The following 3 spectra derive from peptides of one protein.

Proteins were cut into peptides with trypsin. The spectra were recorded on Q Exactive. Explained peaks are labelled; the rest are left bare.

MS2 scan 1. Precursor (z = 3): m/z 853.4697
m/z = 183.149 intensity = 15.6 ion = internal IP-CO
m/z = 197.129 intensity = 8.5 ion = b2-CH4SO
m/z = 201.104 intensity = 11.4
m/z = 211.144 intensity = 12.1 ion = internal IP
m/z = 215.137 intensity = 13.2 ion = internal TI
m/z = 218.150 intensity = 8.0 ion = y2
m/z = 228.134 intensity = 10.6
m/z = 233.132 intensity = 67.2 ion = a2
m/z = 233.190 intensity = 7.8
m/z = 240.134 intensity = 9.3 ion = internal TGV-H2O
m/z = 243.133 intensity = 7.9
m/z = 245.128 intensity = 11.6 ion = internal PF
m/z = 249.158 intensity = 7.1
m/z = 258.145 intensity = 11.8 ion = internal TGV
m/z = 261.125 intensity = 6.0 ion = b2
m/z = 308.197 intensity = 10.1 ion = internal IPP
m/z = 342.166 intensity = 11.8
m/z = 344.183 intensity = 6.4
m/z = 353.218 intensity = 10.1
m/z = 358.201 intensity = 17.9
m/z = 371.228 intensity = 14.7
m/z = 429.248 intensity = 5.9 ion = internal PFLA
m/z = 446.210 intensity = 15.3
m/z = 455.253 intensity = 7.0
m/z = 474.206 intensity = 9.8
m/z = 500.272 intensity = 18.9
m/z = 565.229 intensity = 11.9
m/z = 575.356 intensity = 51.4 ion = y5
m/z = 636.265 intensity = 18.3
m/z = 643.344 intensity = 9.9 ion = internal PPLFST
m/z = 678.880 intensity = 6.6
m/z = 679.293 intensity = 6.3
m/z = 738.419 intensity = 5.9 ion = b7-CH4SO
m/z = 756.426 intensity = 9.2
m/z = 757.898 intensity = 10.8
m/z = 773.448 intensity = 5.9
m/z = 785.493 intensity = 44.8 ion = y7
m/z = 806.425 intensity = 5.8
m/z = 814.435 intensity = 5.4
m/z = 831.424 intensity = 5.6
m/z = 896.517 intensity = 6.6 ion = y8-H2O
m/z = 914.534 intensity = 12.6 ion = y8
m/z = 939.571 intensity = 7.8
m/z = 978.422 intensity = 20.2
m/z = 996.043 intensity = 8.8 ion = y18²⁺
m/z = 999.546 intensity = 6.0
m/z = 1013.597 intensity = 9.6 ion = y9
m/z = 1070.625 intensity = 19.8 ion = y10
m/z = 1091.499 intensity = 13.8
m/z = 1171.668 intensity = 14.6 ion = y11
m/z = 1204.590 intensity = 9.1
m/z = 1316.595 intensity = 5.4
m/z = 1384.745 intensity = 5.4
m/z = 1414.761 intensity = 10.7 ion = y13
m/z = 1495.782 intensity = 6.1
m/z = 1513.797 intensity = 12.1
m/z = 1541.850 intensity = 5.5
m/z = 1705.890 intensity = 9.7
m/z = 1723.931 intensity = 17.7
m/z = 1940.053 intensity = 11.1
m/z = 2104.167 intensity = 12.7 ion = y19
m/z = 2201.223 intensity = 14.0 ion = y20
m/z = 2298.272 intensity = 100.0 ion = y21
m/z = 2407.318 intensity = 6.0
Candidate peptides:
1) M[Oxidation]IPPLFSTIKDQTGVEPLPFLAK | 99%

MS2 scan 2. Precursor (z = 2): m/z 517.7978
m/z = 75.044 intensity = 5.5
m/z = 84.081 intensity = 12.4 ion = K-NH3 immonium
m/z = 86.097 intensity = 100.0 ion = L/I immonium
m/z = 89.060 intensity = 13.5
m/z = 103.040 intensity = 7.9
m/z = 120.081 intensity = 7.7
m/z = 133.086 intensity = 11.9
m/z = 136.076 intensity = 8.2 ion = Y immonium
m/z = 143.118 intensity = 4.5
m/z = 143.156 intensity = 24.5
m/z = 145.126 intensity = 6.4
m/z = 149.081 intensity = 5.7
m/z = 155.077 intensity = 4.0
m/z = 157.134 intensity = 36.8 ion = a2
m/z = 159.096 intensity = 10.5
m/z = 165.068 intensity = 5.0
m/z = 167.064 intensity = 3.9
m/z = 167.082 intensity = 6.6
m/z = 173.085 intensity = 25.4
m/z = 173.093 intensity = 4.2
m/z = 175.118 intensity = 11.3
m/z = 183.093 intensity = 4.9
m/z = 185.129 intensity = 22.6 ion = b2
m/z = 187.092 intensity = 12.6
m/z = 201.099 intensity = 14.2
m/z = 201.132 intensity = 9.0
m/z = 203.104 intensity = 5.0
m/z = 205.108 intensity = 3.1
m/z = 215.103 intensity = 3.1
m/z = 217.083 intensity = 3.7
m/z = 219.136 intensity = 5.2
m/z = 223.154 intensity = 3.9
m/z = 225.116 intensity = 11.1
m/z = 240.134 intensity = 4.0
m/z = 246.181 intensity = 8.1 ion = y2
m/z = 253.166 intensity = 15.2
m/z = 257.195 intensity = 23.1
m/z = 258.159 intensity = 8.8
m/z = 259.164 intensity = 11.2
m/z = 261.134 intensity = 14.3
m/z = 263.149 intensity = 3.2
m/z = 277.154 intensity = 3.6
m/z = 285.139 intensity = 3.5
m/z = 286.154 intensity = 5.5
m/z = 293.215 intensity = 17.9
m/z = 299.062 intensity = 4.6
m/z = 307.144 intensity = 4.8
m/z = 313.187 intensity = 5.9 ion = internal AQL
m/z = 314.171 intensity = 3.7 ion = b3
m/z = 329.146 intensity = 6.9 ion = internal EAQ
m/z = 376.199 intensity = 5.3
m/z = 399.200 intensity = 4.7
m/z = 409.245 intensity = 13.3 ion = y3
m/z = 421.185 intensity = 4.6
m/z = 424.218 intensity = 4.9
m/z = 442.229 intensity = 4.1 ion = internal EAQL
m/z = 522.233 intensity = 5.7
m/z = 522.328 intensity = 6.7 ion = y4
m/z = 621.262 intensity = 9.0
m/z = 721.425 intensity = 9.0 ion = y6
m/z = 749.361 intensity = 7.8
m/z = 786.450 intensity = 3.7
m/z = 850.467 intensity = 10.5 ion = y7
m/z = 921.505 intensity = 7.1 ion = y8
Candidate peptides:
1) LAEAQLYVK | 99%

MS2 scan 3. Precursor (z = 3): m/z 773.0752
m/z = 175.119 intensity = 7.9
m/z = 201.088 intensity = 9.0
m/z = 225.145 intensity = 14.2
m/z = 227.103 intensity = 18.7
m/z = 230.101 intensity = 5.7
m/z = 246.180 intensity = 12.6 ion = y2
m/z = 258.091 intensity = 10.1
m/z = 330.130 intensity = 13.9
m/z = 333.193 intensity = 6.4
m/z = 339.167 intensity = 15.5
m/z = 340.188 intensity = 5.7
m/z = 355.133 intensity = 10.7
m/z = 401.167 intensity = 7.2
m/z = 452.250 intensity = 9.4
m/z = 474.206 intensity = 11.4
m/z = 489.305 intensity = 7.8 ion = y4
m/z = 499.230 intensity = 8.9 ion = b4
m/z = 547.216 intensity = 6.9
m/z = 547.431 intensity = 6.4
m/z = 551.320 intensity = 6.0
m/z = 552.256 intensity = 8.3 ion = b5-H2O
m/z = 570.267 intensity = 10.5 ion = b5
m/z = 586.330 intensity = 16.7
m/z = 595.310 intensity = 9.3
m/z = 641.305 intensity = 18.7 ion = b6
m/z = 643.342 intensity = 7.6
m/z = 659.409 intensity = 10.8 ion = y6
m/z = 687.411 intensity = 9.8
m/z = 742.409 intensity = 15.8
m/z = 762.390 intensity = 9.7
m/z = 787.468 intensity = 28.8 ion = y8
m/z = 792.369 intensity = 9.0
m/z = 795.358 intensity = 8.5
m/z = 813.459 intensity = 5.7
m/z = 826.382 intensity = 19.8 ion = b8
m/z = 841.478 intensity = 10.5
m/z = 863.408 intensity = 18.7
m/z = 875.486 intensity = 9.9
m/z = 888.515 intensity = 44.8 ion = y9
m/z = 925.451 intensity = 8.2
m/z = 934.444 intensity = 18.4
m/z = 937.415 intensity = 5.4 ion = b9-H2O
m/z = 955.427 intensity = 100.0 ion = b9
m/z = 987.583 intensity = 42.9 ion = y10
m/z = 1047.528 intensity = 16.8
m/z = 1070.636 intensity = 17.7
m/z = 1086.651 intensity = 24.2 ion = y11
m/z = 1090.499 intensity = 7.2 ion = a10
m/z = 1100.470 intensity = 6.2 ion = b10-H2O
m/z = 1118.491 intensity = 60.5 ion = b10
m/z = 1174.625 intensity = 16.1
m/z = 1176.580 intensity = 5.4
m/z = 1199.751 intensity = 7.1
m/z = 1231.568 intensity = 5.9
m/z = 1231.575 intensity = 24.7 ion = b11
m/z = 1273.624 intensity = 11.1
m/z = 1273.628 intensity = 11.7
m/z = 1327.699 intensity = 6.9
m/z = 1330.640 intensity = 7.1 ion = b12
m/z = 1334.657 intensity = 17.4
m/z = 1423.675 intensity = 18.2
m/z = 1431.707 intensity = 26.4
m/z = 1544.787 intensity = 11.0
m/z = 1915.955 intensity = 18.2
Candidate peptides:
1) [Acetyl]-AFHTAAANEYLVVTGAGIKDVK | 99%
Probable co-eluting peptide: WSPELAAAC[Carbamidomethyl]EVWK, charge 2, m/z 773.87; its peaks: 333.193 [y2], 792.369 [y6], 863.408 [y7], 934.444 [y8], 1047.528 [y9], 1273.624 [y11]

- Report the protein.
  Flotillin-like (LOC112279434, A0A2K1KVH5, Physcomitrium patens).

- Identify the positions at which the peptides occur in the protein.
  AFHTAAANEYLVVTGAGIKDVK (2-23), LAEAQLYVK (341-349), MIPPLFSTIKDQTGVEPLPFLAK (456-478).

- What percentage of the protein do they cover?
  A total of 54 of 482 residues (11%).